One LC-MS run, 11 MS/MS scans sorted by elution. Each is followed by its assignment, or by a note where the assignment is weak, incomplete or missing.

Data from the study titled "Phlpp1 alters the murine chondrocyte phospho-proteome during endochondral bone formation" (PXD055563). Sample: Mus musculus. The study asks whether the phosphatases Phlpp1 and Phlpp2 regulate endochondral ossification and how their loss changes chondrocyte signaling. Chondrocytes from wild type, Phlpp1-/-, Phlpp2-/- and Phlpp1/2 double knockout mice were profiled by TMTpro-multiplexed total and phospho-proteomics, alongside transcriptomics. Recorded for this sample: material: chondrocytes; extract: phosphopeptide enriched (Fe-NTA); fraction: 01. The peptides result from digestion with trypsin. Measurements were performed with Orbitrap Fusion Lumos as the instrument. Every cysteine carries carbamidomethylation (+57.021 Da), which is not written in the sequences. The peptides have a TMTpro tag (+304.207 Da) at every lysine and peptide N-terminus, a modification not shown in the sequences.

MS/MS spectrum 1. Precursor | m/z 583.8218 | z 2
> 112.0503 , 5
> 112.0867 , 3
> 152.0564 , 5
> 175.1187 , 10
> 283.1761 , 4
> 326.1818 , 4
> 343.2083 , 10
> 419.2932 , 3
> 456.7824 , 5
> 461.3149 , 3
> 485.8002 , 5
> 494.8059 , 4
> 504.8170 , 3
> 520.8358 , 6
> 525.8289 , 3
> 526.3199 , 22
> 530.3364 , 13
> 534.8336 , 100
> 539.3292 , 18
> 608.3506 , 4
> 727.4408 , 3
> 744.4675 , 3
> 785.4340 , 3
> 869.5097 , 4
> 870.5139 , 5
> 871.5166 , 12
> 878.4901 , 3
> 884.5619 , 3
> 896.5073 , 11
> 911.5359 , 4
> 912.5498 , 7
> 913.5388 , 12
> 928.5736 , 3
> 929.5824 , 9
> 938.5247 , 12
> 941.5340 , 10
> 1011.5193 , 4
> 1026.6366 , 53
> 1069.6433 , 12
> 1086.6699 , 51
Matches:
1. RS(ph)PVPAR [98%]
Chemical formula: C41[13C]7H85N14[15N]2O15P
Calculated monoisotopic mass: 1165.6293 Da
Neutral mass: 1165.629 Da
Peak labels:
* 175.1187 = y1
* 343.2083 = y3
* 539.3292 = y5
* 461.3149 = b1
* 326.1818 = y3-NH3
* 608.3506 = y6-H3PO4
* 530.3364 = b2-H3PO4
* 534.8336 = precursor-H3PO4 2+
* 112.0867 = Imm-R-NH3

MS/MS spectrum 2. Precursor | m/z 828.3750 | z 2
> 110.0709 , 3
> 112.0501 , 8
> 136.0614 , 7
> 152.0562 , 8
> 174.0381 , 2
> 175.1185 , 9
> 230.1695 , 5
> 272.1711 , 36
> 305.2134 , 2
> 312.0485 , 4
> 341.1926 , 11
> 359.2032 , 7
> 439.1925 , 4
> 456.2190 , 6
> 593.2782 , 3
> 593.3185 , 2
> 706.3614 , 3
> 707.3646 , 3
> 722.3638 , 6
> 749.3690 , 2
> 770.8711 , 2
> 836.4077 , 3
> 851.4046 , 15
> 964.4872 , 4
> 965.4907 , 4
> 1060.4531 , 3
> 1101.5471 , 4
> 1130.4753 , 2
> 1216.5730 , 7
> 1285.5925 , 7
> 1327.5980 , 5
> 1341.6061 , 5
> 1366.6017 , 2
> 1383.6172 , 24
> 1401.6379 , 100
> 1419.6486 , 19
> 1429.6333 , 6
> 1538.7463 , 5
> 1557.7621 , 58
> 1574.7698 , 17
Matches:
1. GGSSEELHDS(ph)PR picked at isotope +1 [99%]
Chemical formula: C58[13C]7H105N18[15N]2O28P
Calculated monoisotopic mass: 1653.7320 Da
Neutral mass: 1654.735 Da (M+1 peak)
Peak labels:
* 175.1185 = y1
* 272.1711 = y2
* 593.3185 = b4
* 722.3638 = b5
* 851.4046 = b6
* 964.4872 = b7
* 1101.5471 = b8
* 1216.5730 = b9
* 341.1926 = y3-H3PO4
* 456.2190 = y4-H3PO4
* 593.2782 = y5-H3PO4
* 706.3614 = y6-H3PO4
* 1285.5925 = b10-H3PO4
* 110.0709 = Imm-H
* 305.2134 = whole tag
* 707.3646 = y6-H3PO4 isotope
* 965.4907 = b7 isotope

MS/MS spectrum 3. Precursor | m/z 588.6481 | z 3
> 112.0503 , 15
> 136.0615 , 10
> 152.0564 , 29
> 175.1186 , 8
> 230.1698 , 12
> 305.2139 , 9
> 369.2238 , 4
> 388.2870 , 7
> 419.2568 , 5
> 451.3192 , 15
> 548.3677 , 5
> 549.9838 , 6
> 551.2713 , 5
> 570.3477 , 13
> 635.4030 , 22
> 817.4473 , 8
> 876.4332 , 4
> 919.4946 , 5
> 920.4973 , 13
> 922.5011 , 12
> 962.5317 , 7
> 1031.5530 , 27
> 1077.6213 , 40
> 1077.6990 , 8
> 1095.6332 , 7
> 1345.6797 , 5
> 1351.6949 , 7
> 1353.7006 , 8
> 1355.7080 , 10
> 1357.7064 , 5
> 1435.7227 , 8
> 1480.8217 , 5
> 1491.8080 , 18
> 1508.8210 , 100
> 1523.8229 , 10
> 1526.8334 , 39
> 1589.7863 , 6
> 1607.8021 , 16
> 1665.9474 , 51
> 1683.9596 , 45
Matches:
1. NVGSSGRS(ph)PSK [55%]
Neutral mass: 1762.922 Da
Peak labels:
* 451.3192 = y1
* 635.4030 = y3
* 1345.6797 = y10
* 419.2568 = b1
* 962.5317 = b7
* 1031.5530 = b8-H3PO4
* 305.2139 = whole tag

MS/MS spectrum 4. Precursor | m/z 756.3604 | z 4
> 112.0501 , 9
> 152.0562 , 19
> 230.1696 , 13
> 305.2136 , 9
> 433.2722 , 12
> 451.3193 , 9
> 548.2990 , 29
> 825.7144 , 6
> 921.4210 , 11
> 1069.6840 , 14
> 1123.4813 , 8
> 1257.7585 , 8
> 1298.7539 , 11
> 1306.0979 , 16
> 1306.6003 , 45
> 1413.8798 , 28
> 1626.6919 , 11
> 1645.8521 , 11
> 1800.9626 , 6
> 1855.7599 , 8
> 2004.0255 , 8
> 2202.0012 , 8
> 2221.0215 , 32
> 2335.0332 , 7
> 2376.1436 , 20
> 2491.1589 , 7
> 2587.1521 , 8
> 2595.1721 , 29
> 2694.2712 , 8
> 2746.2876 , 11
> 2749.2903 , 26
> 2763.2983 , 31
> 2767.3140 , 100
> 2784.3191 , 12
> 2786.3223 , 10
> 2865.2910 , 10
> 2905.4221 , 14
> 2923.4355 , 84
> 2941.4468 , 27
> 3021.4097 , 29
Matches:
1. QN(deam)GS(ph)NDSDRYSDNDEGKK [60%]
Neutral mass: 3021.412 Da
Peak labels:
* 451.3193 = y1
* 1069.6840 = y4
* 1298.7539 = y6
* 825.7144 = y16 3+
* 433.2722 = b1
* 548.2990 = b2
* 1645.8521 = y9-H2O
* 2004.0255 = y12-H2O
* 1626.6919 = b12-H3PO4
* 1855.7599 = b14-H3PO4
* 305.2136 = whole tag

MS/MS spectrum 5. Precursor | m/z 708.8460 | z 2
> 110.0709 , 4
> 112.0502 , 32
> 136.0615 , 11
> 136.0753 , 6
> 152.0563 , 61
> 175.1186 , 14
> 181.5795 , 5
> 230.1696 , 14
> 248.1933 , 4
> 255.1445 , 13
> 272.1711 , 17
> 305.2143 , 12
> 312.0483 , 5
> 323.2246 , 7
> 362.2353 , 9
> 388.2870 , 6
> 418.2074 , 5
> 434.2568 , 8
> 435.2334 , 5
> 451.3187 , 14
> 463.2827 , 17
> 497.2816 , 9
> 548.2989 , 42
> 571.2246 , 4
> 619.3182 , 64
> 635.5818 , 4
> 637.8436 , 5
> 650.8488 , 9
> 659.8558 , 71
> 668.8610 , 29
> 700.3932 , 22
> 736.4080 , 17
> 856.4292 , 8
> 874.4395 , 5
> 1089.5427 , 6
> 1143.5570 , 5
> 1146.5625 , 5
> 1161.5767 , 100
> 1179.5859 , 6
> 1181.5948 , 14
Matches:
1. GTPGT(ph)PSYPR [95%]
Chemical formula: C53[13C]7H95N14[15N]2O21P
Calculated monoisotopic mass: 1415.6771 Da
Neutral mass: 1415.677 Da
Cleavage: one end was not made by the enzyme
Peak labels:
* 175.1186 = y1
* 272.1711 = y2
* 435.2334 = y3
* 619.3182 = y5
* 362.2353 = b1
* 463.2827 = b2
* 255.1445 = y2-NH3
* 418.2074 = y3-NH3
* 856.4292 = y8-H3PO4
* 700.3932 = b5-H3PO4
* 659.8558 = precursor-H3PO4 2+
* 136.0753 = Imm-Y
* 305.2143 = whole tag

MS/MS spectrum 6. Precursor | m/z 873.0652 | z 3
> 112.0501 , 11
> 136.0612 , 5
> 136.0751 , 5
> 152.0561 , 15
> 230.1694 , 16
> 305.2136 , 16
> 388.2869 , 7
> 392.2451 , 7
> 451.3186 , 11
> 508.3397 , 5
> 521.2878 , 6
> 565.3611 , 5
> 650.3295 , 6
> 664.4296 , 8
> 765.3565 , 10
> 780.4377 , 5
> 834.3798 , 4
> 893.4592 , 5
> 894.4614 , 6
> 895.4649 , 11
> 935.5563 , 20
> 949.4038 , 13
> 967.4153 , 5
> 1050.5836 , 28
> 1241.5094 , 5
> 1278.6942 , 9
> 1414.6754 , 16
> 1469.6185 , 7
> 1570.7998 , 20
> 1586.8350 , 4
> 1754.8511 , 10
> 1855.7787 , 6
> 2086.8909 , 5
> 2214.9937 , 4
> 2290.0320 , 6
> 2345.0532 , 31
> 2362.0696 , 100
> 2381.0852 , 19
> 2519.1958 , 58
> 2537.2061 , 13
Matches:
1. SEEDS(ph)DYEIDDRDVNK [99%]
Chemical formula: C93[13C]14H168N23[15N]4O46P
Calculated monoisotopic mass: 2616.1725 Da
Neutral mass: 2616.174 Da
Cleavage: one end was not made by the enzyme
Peak labels:
* 451.3186 = y1
* 565.3611 = y2
* 664.4296 = y3
* 935.5563 = y5
* 1050.5836 = y6
* 1278.6942 = y8
* 1570.7998 = y10
* 392.2451 = b1
* 521.2878 = b2
* 650.3295 = b3
* 765.3565 = b4
* 1754.8511 = y12-H3PO4
* 834.3798 = b5-H3PO4
* 949.4038 = b6-H3PO4
* 1241.5094 = b8-H3PO4
* 1469.6185 = b10-H3PO4
* 1855.7787 = b13-H3PO4
* 136.0751 = Imm-Y
* 305.2136 = whole tag

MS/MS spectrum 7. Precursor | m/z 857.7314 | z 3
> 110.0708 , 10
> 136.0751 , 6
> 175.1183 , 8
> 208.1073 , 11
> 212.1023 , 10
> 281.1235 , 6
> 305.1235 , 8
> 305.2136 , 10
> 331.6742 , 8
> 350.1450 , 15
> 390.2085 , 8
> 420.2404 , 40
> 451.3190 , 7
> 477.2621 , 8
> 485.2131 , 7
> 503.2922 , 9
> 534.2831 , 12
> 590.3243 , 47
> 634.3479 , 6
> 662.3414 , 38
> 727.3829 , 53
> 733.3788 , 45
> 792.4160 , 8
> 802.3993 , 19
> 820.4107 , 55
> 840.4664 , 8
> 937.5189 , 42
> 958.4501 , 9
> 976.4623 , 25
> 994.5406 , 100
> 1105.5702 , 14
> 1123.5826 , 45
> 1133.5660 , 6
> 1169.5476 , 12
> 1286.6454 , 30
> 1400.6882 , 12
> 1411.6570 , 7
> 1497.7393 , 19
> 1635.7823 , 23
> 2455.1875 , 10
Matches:
1. N(deam)GGQAS(ph)SSPNYEGPLHSLQSR [90%]
Chemical formula: C98[13C]7H165N30[15N]2O41P
Calculated monoisotopic mass: 2570.1723 Da
Neutral mass: 2570.172 Da
Peak labels:
* 175.1183 = y1
* 390.2085 = y3
* 503.2922 = y4
* 590.3243 = y5
* 727.3829 = y6
* 840.4664 = y7
* 937.5189 = y8
* 994.5406 = y9
* 1123.5826 = y10
* 1286.6454 = y11
* 1400.6882 = y12
* 1497.7393 = y13
* 420.2404 = b1
* 477.2621 = b2
* 534.2831 = b3
* 662.3414 = b4
* 733.3788 = b5
* 1105.5702 = y10-H2O
* 802.3993 = b6-H3PO4
* 976.4623 = b8-H3PO4
* 634.3479 = a4
* 212.1023 = internal-PN
* 110.0708 = Imm-H
* 136.0751 = Imm-Y
* 305.2136 = whole tag

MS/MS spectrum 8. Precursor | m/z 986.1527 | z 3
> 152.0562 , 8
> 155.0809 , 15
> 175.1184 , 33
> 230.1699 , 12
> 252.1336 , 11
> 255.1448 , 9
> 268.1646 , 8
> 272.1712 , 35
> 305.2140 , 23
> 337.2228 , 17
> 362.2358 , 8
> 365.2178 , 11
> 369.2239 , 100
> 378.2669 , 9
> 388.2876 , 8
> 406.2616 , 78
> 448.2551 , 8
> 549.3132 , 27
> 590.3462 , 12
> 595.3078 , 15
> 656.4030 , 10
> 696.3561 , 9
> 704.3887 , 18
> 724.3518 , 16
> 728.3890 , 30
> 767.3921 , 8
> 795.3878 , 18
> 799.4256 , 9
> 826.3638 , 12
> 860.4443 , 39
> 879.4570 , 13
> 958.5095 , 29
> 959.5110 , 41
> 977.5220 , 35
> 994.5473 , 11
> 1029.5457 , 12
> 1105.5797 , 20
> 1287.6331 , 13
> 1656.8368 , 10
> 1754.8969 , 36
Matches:
1. TPSNSSVQPPGLTEEAPGPASPT(ph)PPR picked at isotope +1 [80%]
2. TPSNSSVQPPGLTEEAPGPAS(ph)PTPPR picked at isotope +1 [10%]
Positional isomers that this scan does not fully resolve.
Neutral mass: 2955.436 Da (M+1 peak)
Peak labels for the leading candidate:
* 175.1184 = y1
* 272.1712 = y2
* 369.2239 = y3
* 406.2616 = b1
* 590.3462 = b3
* 704.3887 = b4
* 977.5220 = b7
* 1105.5797 = b8
* 255.1448 = y2-NH3
* 549.3132 = y5-H3PO4
* 958.5095 = y10-H3PO4
* 1029.5457 = y11-H3PO4
* 1287.6331 = y13-H3PO4
* 860.4443 = b6-H2O
* 959.5110 = b7-H2O
* 378.2669 = a1
* 155.0809 = internal-PG
* 252.1336 = internal-PPG
* 268.1646 = internal-PGL
* 365.2178 = internal-PPGL
* 595.3078 = internal-PPGLTE
* 305.2140 = whole tag

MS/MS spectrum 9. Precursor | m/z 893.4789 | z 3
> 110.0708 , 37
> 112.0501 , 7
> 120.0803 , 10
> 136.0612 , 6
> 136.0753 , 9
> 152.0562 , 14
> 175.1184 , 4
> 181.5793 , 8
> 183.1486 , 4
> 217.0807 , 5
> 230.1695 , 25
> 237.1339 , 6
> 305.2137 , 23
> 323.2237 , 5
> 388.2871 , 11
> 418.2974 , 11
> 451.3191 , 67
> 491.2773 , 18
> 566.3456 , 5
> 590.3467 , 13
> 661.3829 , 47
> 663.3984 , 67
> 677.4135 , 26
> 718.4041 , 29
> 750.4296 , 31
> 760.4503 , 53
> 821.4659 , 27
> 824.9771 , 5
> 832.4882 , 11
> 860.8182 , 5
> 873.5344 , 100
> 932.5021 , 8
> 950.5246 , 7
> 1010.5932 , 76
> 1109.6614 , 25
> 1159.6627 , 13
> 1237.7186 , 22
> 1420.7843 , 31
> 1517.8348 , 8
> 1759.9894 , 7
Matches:
1. LQDVIHVQGGS(ph)PLQASPDK picked at isotope +1 [99%]
Chemical formula: C102[13C]14H192N27[15N]4O38P
Calculated monoisotopic mass: 2676.4133 Da
Neutral mass: 2677.415 Da (M+1 peak)
Peak labels:
* 451.3191 = y1
* 566.3456 = y2
* 663.3984 = y3
* 750.4296 = y4
* 821.4659 = y5
* 1159.6627 = y8
* 418.2974 = b1
* 661.3829 = b3
* 760.4503 = b4
* 873.5344 = b5
* 1010.5932 = b6
* 1109.6614 = b7
* 1237.7186 = b8
* 932.5021 = y6-NH3
* 1420.7843 = b11-H3PO4
* 1517.8348 = b12-H3PO4
* 237.1339 = internal-HV
* 110.0708 = Imm-H
* 305.2137 = whole tag

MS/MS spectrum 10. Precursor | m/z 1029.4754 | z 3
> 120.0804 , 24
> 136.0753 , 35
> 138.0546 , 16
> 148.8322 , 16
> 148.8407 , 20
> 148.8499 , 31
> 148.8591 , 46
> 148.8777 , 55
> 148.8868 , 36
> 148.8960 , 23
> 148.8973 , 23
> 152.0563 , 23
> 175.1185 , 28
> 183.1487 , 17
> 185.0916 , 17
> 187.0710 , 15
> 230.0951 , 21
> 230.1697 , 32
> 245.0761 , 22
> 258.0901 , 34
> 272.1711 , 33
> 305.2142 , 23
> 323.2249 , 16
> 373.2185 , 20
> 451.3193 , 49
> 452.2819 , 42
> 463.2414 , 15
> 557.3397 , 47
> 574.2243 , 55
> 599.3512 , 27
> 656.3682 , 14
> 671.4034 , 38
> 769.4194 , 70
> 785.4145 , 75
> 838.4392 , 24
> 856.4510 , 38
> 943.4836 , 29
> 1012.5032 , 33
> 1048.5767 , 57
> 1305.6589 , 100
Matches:
1. FFGEASSMTEGYAPCPLS(ph)PDLATPR picked at isotope +1 [99%]
Chemical formula: C127[13C]7H203N30[15N]2O45PS2
Calculated monoisotopic mass: 3084.3935 Da
Neutral mass: 3085.404 Da (M+1 peak)
Peak labels:
* 175.1185 = y1
* 272.1711 = y2
* 373.2185 = y3
* 557.3397 = y5
* 769.4194 = y7
* 452.2819 = b1
* 599.3512 = b2
* 656.3682 = b3
* 785.4145 = b4
* 856.4510 = b5
* 943.4836 = b6
* 1048.5767 = y10-H3PO4
* 1305.6589 = y12-H3PO4
* 838.4392 = b5-H2O
* 1012.5032 = b7-H2O
* 187.0710 = internal-GE
* 230.0951 = internal-PC-CO
* 258.0901 = internal-PC
* 120.0804 = Imm-F
* 136.0753 = Imm-Y
* 305.2142 = whole tag

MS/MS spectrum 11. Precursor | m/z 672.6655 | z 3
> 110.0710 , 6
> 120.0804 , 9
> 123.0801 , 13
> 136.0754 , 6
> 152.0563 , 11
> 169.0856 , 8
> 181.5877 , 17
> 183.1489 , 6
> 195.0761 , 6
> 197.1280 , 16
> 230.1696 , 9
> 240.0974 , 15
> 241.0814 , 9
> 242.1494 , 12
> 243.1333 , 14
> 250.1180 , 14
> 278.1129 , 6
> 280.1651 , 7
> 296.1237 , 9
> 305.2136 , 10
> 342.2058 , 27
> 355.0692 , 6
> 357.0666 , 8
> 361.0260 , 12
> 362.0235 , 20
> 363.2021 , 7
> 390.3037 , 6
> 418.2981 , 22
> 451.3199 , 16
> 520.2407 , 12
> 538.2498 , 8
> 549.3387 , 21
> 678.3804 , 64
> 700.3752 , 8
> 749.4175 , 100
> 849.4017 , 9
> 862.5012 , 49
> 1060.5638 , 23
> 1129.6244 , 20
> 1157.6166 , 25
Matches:
1. LMEALES(ph)PLEEQQI picked at isotope +2 [99%]
Chemical formula: C78[13C]7H142N17[15N]2O32PS
Calculated monoisotopic mass: 2012.9702 Da
Neutral mass: 2014.975 Da (M+2 peak)
Peak labels:
* 418.2981 = b1
* 549.3387 = b2
* 678.3804 = b3
* 749.4175 = b4
* 862.5012 = b5
* 242.1494 = y2-H2O
* 243.1333 = y2-NH3
* 1060.5638 = b7-H3PO4
* 1157.6166 = b8-H3PO4
* 390.3037 = a1
* 305.2136 = whole tag